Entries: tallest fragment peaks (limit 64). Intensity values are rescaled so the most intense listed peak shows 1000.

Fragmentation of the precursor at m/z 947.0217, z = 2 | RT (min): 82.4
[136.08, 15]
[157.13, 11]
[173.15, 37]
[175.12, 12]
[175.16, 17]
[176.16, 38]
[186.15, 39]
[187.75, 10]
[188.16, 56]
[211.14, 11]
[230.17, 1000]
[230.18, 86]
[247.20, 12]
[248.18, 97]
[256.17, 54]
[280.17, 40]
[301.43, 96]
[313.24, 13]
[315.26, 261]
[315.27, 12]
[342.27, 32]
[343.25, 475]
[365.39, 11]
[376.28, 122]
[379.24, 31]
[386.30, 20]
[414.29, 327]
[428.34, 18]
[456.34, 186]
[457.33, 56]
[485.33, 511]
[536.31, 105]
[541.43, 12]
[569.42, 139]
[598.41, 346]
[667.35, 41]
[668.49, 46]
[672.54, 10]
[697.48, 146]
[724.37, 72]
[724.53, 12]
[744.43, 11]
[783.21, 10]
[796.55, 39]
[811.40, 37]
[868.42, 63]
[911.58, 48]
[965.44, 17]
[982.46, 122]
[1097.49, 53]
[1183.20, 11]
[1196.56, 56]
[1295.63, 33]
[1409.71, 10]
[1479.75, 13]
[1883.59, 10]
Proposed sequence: (+229.16)-IAALVVDNGSGMC(+57.02)K(+229.16)
Posterior probability: 99%
Competing matches: none in contention
Mods: a TMT 6/10/11-plex tag on the N-terminus, carbamidomethylation on C13 and a TMT 6/10/11-plex tag on K14
Molecular formula: C75[13C]8H143N19[15N]2O24S2
Theoretical neutral mass: 1892.0265 Da
Precursor mass error: +1.2 ppm
Matched intensity: 78%
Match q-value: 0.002
From protein: Actin, cytoplasmic 1 (Actb, P60710)
Residues: 5-18
Organism: Mus musculus
Residues whose order the peaks leave open: none
What each peak is: cleaved tag 230.17 | int AAL 256.17 | a1 315.26 | b1 343.25 | y1 376.28 | a2 386.30 | b2 414.29 | a3 457.33 | b3 485.33 | y2 536.31 | b4 598.41 | y3 667.35 | b5 697.48 | y4 724.37 | b6 796.55 | y5 811.40 | y6 868.42 | b7 911.58 | y7-NH3 965.44 | y7 982.46 | y8 1097.49 | y9 1196.56 | y10 1295.63 | y12 1479.75

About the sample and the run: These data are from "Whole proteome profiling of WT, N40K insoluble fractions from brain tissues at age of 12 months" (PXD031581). The origin of the sample is Mus musculus. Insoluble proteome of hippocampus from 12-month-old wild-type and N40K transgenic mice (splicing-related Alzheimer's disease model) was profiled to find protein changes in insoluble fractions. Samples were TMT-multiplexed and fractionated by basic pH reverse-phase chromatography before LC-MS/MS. Sample conditions: run type: fraction series; material: hippocampus; time: 12 months of age; extract: RIPA-insoluble fraction (8 M urea, 2% SDS); tmt mix: wild type and N40K transgenic; fraction: 28. Digestion enzyme: trypsin. Fragmentation was carried out by HCD, with Q Exactive HF as the instrument.